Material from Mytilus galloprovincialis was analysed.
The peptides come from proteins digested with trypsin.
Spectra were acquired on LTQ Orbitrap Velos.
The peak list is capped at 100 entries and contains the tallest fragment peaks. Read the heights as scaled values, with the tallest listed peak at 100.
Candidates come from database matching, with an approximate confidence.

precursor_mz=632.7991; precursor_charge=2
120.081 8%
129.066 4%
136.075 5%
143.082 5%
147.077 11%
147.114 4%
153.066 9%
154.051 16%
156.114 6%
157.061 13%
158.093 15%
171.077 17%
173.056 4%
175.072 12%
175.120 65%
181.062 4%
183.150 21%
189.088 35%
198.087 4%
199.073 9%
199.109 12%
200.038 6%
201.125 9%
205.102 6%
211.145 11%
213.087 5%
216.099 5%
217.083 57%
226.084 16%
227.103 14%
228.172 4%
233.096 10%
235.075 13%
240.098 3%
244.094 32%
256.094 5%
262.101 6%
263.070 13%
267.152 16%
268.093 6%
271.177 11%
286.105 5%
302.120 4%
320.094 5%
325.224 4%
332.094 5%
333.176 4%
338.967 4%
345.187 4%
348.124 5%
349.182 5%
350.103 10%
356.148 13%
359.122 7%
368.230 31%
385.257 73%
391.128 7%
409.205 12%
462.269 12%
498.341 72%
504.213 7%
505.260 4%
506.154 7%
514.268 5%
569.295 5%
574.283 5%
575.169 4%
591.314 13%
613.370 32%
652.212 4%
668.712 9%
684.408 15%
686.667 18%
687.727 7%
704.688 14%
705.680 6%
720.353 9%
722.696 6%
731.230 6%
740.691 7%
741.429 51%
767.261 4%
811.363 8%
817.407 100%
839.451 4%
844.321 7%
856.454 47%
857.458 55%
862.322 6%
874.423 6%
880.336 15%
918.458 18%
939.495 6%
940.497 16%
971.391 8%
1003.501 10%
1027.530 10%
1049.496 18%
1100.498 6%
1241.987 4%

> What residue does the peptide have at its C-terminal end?
Arginine [R].

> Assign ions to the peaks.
{"385.257": "y3", "498.341": "y4", "175.120": "y1", "741.429": "y7", "856.454": "y8", "613.370": "y5", "244.094": "b3-H2O", "368.230": "y3-NH3", "880.336": "b9", "684.408": "y6", "158.093": "y1-NH3", "157.061": "b2-H2O", "175.072": "b2", "147.077": "a2", "271.177": "y2-NH3", "350.103": "int. SM(ox)D", "1003.501": "y9", "391.128": "b4-H2O", "506.154": "b5-H2O", "359.122": "int. DGAD", "862.322": "b9-H2O", "939.495": "y9-CH4SO", "262.101": "b3", "320.094": "int. M(ox)DG", "332.094": "int. SM(ox)D-H2O", "767.261": "b8"}

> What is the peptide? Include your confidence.
SSSM(ox)DGADIPLR 99%

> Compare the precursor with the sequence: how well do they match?
With a calculated m/z of 632.7955, the error comes to +5.6 ppm.